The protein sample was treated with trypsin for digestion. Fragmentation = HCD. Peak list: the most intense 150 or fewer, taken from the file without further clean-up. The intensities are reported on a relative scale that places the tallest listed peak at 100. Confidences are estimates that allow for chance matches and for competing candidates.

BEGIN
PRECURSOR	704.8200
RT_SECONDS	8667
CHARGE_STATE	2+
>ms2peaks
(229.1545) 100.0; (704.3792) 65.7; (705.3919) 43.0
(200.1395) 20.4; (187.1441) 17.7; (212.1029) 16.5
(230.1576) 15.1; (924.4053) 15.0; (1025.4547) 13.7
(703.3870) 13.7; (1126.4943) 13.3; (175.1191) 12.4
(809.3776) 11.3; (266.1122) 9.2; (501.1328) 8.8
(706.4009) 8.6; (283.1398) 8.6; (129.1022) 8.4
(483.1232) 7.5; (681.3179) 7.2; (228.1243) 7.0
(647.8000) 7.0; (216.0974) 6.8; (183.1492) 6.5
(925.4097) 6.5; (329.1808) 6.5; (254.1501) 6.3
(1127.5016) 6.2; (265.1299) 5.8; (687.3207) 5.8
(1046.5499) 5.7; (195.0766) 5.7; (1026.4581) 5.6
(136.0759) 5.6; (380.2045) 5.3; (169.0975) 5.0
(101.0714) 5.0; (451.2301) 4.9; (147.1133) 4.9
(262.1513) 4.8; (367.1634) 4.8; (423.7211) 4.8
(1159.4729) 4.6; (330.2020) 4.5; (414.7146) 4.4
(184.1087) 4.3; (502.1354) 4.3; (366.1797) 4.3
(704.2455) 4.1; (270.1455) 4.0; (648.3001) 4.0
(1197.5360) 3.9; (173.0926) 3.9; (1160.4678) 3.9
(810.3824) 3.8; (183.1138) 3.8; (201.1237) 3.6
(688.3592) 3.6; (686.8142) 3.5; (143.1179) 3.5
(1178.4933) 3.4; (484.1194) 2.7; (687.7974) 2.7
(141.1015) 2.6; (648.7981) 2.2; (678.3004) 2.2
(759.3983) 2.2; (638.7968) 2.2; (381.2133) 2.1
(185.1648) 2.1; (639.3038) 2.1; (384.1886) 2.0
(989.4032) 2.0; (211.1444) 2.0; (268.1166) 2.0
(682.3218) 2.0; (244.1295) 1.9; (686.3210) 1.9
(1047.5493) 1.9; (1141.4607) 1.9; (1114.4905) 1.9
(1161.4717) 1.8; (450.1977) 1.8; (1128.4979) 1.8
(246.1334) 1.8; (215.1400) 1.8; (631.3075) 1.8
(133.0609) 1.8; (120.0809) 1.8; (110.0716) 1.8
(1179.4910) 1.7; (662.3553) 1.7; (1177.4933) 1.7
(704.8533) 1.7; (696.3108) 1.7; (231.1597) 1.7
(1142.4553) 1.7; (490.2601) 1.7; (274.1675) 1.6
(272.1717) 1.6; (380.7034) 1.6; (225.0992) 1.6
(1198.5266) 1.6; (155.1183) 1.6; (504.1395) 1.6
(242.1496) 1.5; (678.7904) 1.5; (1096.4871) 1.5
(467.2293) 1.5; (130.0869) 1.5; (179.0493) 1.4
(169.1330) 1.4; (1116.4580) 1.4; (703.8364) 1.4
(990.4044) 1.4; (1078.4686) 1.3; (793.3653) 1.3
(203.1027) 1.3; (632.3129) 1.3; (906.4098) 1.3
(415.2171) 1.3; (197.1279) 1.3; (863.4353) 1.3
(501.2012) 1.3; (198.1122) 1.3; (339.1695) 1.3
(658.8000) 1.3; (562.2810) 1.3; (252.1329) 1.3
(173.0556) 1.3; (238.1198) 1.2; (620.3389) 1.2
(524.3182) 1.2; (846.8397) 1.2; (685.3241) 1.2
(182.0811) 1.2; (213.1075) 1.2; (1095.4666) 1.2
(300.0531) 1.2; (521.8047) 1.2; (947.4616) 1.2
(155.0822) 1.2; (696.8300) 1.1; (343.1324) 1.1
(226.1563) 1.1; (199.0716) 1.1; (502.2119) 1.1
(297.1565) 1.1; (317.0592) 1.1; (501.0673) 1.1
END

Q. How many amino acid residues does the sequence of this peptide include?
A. The peptide has 12 residues.

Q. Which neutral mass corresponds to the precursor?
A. In daltons, 1407.625, from (m/z − 1.00728) × 2.

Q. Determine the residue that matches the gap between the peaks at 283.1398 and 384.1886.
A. The observed gap, 101.0488, agrees with the residue mass of threonine (T), 101.0477.

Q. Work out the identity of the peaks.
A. y(1) +R 175.12, y(3) +FE 451.23, y(5) +TE 681.32, y(6) +Q 809.38, y(7) +N[+0.9840] 924.41, y(8) +T 1025.45, y(9) +T 1126.49, y(10) +A 1197.54, y(11)²⁺ +P 647.80, b(2) +NP 212.10, b(3) +A 283.14, b(4) +T 384.19, y(11)-H2O²⁺ 638.80, b(2)-NH3 195.08, b(3)-H2O 265.13, b(3)-NH3 266.11, b(4)-H2O 366.18, b(4)-NH3 367.16, b(5)-H2O 467.23, a(2) 184.11, precursor-NH3²⁺ 696.31, internal PAT-H2O 252.13, internal PAT 270.15, Q immonium 101.07, F immonium 120.08, b(2) isotope 213.11, y(11)-H2O²⁺ isotope 639.30, y(11)²⁺ isotope 648.30, y(11)²⁺ 2nd isotope 648.80, y(5) isotope 682.32, y(6) isotope 810.38, y(7) isotope 925.41, y(8) isotope 1026.46, y(9) isotope 1127.50, y(9) 2nd isotope 1128.50

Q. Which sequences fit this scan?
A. NPATTN[+0.9840]QTEFER
Est. probability: 98%

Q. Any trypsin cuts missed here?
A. No missed sites.

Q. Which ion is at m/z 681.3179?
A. mz=681.3179; ion=y(5); description=the last 5 residues (TEFER), charge 1+

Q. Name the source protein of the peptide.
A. Cyclin-dependent kinase 9 (CDK9, P50750), residues 359 to 370.

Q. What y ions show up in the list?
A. y1, y3, y5, y6, y7, y8, y9, y10 and y11.